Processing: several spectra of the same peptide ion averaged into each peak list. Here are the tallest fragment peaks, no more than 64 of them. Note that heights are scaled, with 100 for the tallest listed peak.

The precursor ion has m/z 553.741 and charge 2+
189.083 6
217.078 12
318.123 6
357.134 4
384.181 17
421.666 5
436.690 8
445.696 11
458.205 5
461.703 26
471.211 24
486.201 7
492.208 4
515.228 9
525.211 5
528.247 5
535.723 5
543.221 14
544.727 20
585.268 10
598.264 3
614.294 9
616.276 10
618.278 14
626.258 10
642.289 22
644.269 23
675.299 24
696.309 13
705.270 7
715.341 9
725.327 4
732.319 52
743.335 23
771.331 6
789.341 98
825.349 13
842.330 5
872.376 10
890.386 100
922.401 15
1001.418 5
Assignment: SETGGGFSHVE [very strong, 99%]
Mods: none
Monoisotopic mass: 1105.4676 Da
Intensity explained: 64%
Bonds covered: 7 of 10
Residues whose order the peaks leave open: S1-E2, H9-E11
Marked peaks:
| m/z | ion |
|---|---|
| 189.083 | a2 |
| 217.078 | b2 |
| 318.123 | b3 |
| 357.134 | b4-H2O |
| 384.181 | y3 |
| 421.666 | b9-H2O^2 |
| 436.690 | y9-H2O^2 |
| 445.696 | y9^2 |
| 471.211 | y4 |
| 544.727 | prec-H2O^2 |
| 618.278 | y5 |
| 675.299 | y6 |
| 705.270 | b8-H2O |
| 732.319 | y7 |
| 771.331 | y8-H2O |
| 789.341 | y8 |
| 842.330 | b9-H2O |
| 872.376 | y9-H2O |
| 890.386 | y9 |
| 1001.418 | y10-H2O |

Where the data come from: The sample was sourced from Zea mays. Precursor fragmentation: CID.